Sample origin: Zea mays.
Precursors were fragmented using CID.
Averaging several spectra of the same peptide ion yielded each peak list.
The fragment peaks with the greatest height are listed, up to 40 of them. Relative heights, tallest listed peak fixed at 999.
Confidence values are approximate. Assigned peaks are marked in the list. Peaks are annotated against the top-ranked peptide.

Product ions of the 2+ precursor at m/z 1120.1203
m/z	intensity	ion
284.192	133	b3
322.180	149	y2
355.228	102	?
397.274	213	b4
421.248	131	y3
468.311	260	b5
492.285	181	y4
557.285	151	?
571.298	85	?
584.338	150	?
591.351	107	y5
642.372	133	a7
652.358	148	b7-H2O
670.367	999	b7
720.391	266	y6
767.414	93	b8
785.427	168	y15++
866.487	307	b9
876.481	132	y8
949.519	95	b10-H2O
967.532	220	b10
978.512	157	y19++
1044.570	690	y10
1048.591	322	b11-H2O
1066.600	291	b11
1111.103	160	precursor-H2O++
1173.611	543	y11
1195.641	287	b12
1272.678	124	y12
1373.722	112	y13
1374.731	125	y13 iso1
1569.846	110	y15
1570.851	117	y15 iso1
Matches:
* AIVLADSPVTVEPAGVEVAVFR [99%]
Calculated monoisotopic mass: 2238.2260 Da; Intensity explained: 93%; Protein: Riboflavin biosynthesis protein PYRD, chloroplastic (PYRD, B6TRH4); Position in protein: 280-301; Species: Zea mays; Order taken from the database: A1-V3, D6-S7, P13-A14, G15-V16, F21-R22